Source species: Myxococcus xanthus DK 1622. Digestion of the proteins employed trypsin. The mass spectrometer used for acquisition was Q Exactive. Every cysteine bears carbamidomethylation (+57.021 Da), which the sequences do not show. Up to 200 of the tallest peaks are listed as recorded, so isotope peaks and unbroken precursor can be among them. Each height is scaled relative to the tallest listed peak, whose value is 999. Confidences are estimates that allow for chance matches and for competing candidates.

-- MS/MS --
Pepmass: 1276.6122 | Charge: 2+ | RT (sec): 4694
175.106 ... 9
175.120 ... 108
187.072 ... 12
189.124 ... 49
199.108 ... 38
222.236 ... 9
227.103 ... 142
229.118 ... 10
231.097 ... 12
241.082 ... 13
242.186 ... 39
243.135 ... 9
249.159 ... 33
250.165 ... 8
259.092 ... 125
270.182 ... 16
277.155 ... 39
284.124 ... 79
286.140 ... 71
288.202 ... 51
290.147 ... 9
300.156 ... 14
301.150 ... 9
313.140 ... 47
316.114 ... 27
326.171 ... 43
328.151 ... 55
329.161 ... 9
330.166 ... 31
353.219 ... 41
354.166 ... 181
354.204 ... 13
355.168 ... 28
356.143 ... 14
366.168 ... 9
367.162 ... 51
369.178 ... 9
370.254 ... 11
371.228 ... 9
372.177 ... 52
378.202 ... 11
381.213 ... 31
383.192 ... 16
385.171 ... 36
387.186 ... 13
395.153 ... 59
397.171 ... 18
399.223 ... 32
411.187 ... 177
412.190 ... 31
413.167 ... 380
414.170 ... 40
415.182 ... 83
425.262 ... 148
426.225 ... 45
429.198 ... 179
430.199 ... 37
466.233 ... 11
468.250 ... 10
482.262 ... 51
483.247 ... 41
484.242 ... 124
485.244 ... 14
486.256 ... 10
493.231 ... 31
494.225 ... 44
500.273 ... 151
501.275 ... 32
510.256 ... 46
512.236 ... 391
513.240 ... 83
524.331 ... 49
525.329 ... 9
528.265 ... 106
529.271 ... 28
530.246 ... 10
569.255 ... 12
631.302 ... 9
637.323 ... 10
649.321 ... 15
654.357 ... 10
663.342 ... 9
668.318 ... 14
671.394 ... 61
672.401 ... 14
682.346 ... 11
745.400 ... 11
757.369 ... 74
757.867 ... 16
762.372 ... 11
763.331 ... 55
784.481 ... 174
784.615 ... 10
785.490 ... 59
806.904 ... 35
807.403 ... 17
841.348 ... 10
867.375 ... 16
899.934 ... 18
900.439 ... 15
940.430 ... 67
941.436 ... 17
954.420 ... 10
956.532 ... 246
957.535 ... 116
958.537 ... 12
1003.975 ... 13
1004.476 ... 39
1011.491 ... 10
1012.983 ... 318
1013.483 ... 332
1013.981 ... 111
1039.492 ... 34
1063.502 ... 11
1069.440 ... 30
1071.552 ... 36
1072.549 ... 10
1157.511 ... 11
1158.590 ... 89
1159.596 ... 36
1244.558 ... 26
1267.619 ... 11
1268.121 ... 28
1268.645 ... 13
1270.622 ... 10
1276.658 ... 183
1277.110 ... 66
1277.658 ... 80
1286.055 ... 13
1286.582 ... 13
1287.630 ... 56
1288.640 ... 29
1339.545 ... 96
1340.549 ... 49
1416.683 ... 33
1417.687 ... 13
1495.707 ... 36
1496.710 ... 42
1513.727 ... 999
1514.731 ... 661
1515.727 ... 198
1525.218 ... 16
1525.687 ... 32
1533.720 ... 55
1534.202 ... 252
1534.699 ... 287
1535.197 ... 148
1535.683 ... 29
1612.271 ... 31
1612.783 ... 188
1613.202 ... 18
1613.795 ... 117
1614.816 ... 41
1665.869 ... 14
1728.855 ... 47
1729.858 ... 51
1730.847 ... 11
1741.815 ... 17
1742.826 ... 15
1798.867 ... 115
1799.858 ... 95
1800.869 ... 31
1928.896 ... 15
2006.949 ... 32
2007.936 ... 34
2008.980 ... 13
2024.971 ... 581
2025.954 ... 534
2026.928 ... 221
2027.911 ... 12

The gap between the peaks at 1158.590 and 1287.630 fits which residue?
The spacing of 129.040 matches glutamate (E), whose residue mass is 129.043.

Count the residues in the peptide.
The peptide has 23 residues.

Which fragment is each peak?
175.12 [y1 +R], 288.20 [y2 +L], 425.26 [y3 +H], 524.33 [y4 +V], 671.39 [y5 +F], 784.48 [y6 +L], 956.53 [y8 +GD], 1071.55 [y9 +D], 1158.59 [y10 +S], 1287.63 [y11 +E], 1416.68 [y12 +E], 1513.73 [y13 +P], 757.37 [y13^2+], 1612.78 [y14 +V], 806.90 [y14^2+], 1798.87 [y16 +GE], 899.93 [y16^2+], 2024.97 [y18 +PE], 1012.98 [y18^2+], 259.09 [b2 +EE], 372.18 [b3 +L], 429.20 [b4 +G], 528.27 [b5 +V], 940.43 [b9], 1039.49 [b10 +V], 1495.71 [y13-18], 1496.71 [y13-17], 2006.95 [y18-18], 1003.98 [y18-18^2+], 1004.48 [y18-17^2+], 241.08 [b2-18], 354.17 [b3-18], 411.19 [b4-18], 510.26 [b5-18], 231.10 [a2], 500.27 [a5], 1267.62 [precursor-18^2+], 187.07 [int EG], 199.11 [int PE-28], 227.10 [int PE], 229.12 [int EV], 243.14 [int EL], 270.18 [int LGV], 284.12 [int PEG], 286.14 [int GEV], 300.16 [int ELG], 316.11 [int EGE], 326.17 [int VPE], 356.14 [int PEE], 383.19 [int GVPE], 399.22 [int ELGV], 413.17 [int PEGE], 415.18 [int EGEV], 512.24 [int PEGEV], 355.17 [b3-18 M+1], 412.19 [b4-18 M+1], 414.17 [int PEGE M+1], 430.20 [b4 M+1], 501.28 [a5 M+1], 513.24 [int PEGEV M+1], 525.33 [y4 M+1], 529.27 [b5 M+1], 672.40 [y5 M+1], 757.87 [y13^2+ M+1], 785.49 [y6 M+1], 807.40 [y14^2+ M+1], 900.44 [y16^2+ M+1], 941.44 [b9 M+1], 957.54 [y8 M+1], 958.54 [y8 M+2], 1013.48 [y18^2+ M+1], 1013.98 [y18^2+ M+2], 1072.55 [y9 M+1], 1159.60 [y10 M+1], 1268.12 [precursor-18^2+ M+1], 1288.64 [y11 M+1], 1417.69 [y12 M+1], 1514.73 [y13 M+1], 1515.73 [y13 M+2], 1613.80 [y14 M+1], 1799.86 [y16 M+1], 1800.87 [y16 M+2], 2007.94 [y18-18 M+1]

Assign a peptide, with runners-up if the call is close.
EELGVPEGEVPEESDGDLFVHLR [high, 99%]

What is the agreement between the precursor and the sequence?
The calculated m/z is 1276.6112, so the error is +0.8 ppm.